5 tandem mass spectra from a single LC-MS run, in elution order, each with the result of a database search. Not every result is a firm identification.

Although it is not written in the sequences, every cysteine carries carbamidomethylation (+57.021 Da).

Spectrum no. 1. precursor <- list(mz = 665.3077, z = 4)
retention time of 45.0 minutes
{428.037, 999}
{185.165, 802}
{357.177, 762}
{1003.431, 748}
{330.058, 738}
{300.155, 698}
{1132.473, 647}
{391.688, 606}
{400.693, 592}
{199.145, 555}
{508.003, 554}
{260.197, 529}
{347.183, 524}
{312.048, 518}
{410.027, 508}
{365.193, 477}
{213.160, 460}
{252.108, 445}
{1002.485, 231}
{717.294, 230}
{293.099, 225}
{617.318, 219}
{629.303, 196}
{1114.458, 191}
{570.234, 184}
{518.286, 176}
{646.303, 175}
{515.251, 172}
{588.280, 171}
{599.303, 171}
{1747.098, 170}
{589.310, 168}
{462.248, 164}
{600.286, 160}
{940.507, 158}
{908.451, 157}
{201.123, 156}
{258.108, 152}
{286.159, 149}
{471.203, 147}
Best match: HNLPHNSLN(+0.98)FVFHGGSGS(+79.97)SAQEIK (prob. 75%); HNLPHNSLNFVFHGGSGS(+79.97)SAQ(+0.98)EIK (prob. 10%)
Fragment annotation (first sequence):
ion	m/z
b2	252.108
y2	260.197
y5-NH3++	286.159
b5++	300.155
b3-H2O	347.183
b6++	357.177
b3	365.193
b7-H2O++	391.688
b7++	400.693
b4	462.248
b10++	588.280
b5	599.303
b11-NH3++	629.303
y11-H3PO4	1002.485

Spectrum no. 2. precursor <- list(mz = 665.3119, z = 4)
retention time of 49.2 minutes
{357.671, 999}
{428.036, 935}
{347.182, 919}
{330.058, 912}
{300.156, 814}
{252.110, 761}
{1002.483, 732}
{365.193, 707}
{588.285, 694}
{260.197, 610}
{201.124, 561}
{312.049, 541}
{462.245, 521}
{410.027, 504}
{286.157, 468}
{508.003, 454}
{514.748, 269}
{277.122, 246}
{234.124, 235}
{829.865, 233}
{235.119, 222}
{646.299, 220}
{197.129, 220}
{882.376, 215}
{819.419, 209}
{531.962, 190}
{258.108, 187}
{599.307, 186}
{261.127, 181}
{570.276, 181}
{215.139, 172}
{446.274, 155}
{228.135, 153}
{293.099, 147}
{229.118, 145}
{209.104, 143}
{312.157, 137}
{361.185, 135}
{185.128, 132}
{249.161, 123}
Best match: HNLPHNSLNFVFHGGS(+79.97)GSSAQEIK via the M+1 peak (prob. 60%); HNLPHNSLNFVFHGGSGSS(+79.97)AQEIK via the M+1 peak (prob. 5%); HNLPHNS(+79.97)LNFVFHGGSGSSAQEIK via the M+1 peak (prob. 5%)
The fragments leave the site open.
Fragment annotation (first sequence):
ion	m/z
b2	252.110
y2	260.197
y5-NH3++	286.157
b5++	300.156
b3-H2O	347.182
internal-NFV	361.185
b3	365.193
b4	462.245
y12-H3PO4++	570.276
b5	599.307
y8	819.419
y11-H3PO4	1002.483

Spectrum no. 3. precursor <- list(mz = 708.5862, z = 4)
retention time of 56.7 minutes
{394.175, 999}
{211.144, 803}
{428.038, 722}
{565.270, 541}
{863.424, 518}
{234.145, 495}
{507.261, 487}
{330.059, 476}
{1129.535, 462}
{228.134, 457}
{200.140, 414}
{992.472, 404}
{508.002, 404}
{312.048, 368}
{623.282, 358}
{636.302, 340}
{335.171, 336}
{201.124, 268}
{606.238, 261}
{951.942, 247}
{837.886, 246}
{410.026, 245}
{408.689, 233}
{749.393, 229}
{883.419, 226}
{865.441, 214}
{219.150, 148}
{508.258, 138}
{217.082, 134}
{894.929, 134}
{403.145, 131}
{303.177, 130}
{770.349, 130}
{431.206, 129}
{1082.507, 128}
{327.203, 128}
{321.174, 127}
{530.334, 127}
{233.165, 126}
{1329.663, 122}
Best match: PLFSSHM(+15.99)IDLSEESLHENIEICSK (prob. 99%)
Precursor error: +0.1 ppm
Share of listed intensity explained: 61%
Bonds covered: 14 of 23
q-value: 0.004
Fragment annotation:
ion	m/z
internal-NI-CO	200.140
internal-LS	201.124
b2	211.144
internal-SE	217.082
internal-NI	228.134
y2	234.145
b6++	335.171
y3	394.175
b7++	408.689
y4	507.261
y9++	565.270
y5	636.302
y6	749.393
y14++	837.886
y7	863.424
y16++	951.942
y8	992.472
y9	1129.535
y11	1329.663

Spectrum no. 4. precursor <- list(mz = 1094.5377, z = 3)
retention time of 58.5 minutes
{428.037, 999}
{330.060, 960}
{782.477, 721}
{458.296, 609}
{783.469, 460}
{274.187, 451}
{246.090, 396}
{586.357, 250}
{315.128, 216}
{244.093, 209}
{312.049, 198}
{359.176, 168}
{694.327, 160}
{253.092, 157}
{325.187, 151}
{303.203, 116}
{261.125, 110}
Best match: MNIINGGEHADNNVDIQEFM(+15.99)IQPVGAPTLK (prob. 60%)
Fragment annotation:
ion	m/z
internal-GGE	244.093
b2	246.090
internal-QPV	325.187
b3	359.176
y4	458.296
y6	586.357
y8	782.477

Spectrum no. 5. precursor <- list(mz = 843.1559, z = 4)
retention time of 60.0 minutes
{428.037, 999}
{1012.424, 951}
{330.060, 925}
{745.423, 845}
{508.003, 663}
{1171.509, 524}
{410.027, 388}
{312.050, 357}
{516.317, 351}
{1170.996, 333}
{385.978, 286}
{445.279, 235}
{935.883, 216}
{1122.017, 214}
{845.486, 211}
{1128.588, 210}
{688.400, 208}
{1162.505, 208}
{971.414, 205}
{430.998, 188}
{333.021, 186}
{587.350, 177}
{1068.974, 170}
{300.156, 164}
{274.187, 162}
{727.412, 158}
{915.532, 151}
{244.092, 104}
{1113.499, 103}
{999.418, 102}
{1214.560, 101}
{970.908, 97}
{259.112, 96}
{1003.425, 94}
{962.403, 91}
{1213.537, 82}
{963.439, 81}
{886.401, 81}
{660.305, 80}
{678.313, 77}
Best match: DAGYTAVISHRS(+79.97)GETEDATIADLAVGTAAGQIK via the M+1 peak (prob. 35%); DAGYTAVIS(+79.97)HRSGETEDATIADLAVGTAAGQIK via the M+1 peak (prob. 30%); DAGYTAVISHRSGET(+79.97)EDATIADLAVGTAAGQIK via the M+1 peak (prob. 20%)
The fragments leave the site open.
Fragment annotation (first sequence):
ion	m/z
b3	244.092
internal-IAD	300.156
y4	445.279
y5	516.317
y6	587.350
b7-H2O	660.305
b7	678.313
y7	688.400
y8-H2O	727.412
y8	745.423
b17-H3PO4++	886.401
y10	915.532
b18-NH3++	962.403
b18++	970.908
b18++ isotope	971.414
b19-H2O++	1012.424
b20-H2O++	1068.974
b21++	1113.499
b22-H3PO4++	1122.017
y23-H3PO4++	1128.588
b22-NH3++	1162.505
b22++	1170.996

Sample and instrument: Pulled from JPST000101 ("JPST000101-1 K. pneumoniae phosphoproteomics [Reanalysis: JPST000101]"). The analysed material came from Klebsiella pneumoniae. Phosphoproteomics of bacteria using a phosphopeptide enrichment protocol designed to identify over 1000 phosphopeptides from a single bacterial sample, used to define serine/threonine phosphorylation motifs. Digestion was done with trypsin. For these measurements the instrument was TripleTOF 5600.